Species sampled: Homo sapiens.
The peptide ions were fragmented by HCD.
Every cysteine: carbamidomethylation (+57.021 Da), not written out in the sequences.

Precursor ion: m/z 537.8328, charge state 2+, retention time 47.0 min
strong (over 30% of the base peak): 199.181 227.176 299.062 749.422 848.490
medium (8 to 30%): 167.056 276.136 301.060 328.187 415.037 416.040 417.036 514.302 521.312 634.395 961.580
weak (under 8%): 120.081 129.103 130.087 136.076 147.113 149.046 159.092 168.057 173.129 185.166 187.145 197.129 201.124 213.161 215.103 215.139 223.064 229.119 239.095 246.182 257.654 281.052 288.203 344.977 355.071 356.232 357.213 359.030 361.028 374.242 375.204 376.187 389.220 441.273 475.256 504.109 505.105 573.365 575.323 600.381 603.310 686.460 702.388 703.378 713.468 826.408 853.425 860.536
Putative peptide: ILVDIFQVK (firm)
PTMs: none; Error: +2.4 ppm; Share of listed intensity explained: 64%; Cleavages seen: 8 of 8; Source protein: Ecto-ADP-ribosyltransferase 3 (ART3, Q13508); Protein positions: 17-25; Neutral mass: 1073.651 Da; Residues the ladder does not order: none
Peak labels: 120.081 (Imm-F) | 129.103 (y1-H2O) | 130.087 (y1-NH3) | 147.113 (y1) | 185.166 (internal LV-CO) | 199.181 (a2) | 201.124 (internal DI-CO) | 213.161 (internal LV) | 215.103 (internal VD) | 227.176 (b2) | 229.119 (internal DI) | 246.182 (y2) | 276.136 (internal FQ) | 328.187 (internal LVD) | 356.232 (y3-H2O) | 357.213 (y3-NH3) | 374.242 (y3) | 375.204 (internal FQV) | 376.187 (internal DIF) | 389.220 (internal IFQ) | 441.273 (b4) | 475.256 (internal VDIF) | 521.312 (y4) | 634.395 (y5) | 749.422 (y6) | 848.490 (y7) | 961.580 (y8)